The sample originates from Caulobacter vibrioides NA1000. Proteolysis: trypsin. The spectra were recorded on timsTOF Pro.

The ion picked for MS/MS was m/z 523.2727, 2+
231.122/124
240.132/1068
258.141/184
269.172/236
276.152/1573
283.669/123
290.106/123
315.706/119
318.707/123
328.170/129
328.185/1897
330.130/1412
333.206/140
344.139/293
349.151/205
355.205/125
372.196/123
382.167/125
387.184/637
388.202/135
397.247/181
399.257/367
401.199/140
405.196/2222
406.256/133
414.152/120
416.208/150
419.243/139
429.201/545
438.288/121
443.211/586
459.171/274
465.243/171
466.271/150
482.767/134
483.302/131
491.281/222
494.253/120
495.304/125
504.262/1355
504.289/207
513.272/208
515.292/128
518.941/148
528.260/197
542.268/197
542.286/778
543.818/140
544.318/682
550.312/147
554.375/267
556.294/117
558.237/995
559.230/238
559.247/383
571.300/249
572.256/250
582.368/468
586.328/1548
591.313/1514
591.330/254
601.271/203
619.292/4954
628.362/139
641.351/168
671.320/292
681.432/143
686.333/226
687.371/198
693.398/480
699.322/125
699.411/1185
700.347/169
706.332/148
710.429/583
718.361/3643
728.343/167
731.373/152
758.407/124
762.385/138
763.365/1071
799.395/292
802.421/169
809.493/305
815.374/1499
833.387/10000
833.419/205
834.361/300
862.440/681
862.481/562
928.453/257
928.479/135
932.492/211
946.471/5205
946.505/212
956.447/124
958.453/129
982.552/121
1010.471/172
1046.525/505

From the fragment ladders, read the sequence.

Converting the precursor at m/z 523.2727 (2+) to neutral mass gives 1044.531 Da.

The y-ion series, read from the C-terminus, with a start of 19.018 (water plus a proton):
y2 276.152: +257.134 = possibly A + W, or E + K, or R + T (order not shown)
y3 405.196: +129.044 = E
y4 504.262: +99.066 = V
y5 619.292: +115.030 = D
y6 718.361: +99.069 = V
y7 833.387: +115.026 = D
y8 946.471: +113.084 = L/I
End of the y ladder to MH+: 99.07 = V

Stepping through the b ions from the N-terminus, beginning from a proton (1.007):
b 328.185: +327.178 = a gap that this step does not resolve
b 542.286: +214.101 = possibly D + V (order not shown)
b 641.351: +99.065 = V
End of the b ladder to MH+ - H2O: 386.18 = a gap that this step does not resolve

Putting the steps together: VLDVDVE{257.134}. This is not a full sequence. I and L are not distinguished.

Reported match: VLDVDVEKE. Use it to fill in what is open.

- KE: calculated 257.138, observed 257.134
The peptide's calculated mass is 1044.534 Da.

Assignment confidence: 99%
Marked peaks: 833.387 = y7; 946.471 = y8; 619.292 = y5; 718.361 = y6; 405.196 = y3; 328.185 = b3; 276.152 = y2; 815.374 = y7-H2O; 330.130 = DVD internal; 504.262 = y4; 542.286 = b5; 387.184 = y3-H2O; 443.211 = LDVD internal; 928.453 = y8-H2O; 601.271 = y5-H2O; 258.141 = y2-H2O; 700.347 = y6-H2O; 641.351 = b6